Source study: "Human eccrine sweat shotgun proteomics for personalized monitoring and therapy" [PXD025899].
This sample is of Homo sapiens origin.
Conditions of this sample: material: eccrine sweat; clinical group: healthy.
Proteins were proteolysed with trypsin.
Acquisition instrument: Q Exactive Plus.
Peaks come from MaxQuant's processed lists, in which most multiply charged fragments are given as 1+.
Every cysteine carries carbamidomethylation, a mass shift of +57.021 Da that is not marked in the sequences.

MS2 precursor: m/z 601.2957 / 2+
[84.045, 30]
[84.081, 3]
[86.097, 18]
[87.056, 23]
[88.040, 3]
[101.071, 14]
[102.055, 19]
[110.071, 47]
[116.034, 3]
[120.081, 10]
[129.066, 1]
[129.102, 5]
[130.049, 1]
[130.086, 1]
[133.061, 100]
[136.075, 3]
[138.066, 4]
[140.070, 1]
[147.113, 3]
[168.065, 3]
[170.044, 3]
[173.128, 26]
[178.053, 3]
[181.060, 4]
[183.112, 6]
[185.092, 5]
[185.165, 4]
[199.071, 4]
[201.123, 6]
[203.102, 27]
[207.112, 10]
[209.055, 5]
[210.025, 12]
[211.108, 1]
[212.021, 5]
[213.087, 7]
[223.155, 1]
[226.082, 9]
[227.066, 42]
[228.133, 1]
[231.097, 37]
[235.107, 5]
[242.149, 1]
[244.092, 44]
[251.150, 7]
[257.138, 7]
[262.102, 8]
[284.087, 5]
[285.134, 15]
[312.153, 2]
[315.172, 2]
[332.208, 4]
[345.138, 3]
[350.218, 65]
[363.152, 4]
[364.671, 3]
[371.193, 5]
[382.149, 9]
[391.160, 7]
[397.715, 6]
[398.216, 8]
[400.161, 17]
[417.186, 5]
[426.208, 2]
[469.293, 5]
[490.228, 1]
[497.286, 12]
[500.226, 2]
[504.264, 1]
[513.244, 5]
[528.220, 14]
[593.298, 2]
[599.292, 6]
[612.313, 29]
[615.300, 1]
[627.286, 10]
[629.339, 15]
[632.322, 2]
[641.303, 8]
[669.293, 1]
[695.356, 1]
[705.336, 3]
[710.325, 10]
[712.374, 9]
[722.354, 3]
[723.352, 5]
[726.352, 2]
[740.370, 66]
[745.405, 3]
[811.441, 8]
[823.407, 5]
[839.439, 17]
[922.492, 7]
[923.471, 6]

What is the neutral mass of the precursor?
1200.577 Da, the result of (m/z minus 1.00728) times 2.

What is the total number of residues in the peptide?
The peptide has 10 residues.

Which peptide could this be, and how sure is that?
VLHFDQVTEN - 99%

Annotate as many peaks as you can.
84.045 is imm E-H2O; 86.097 is imm L/I; 87.056 is imm N; 88.040 is imm D; 101.071 is imm Q; 102.055 is imm E; 110.071 is imm H; 116.034 is y1-NH3; 120.081 is imm F; 133.061 is y1; 173.128 is internal-VT-CO; 183.112 is internal-VT-H2O; 185.165 is a2; 201.123 is internal-VT; 203.102 is internal-TE-CO; 213.087 is internal-TE-H2O; 223.155 is internal-LH-CO; 228.133 is internal-QV; 231.097 is internal-TE; 244.092 is y2-H2O; 251.150 is internal-LH; 257.138 is internal-HF-CO; 262.102 is y2; 285.134 is internal-HF; 332.208 is b3-H2O; 345.138 is y3-H2O; 350.218 is b3; 363.152 is y3; 391.160 is internal-FDQ; 398.216 is internal-LHF; 400.161 is internal-HFD; 469.293 is a4; 490.228 is internal-FDQV; 497.286 is b4; 513.244 is internal-LHFD; 528.220 is internal-HFDQ; 612.313 is b5; 712.374 is a6; 722.354 is b6-H2O; 740.370 is b6; 811.441 is a7; 839.439 is b7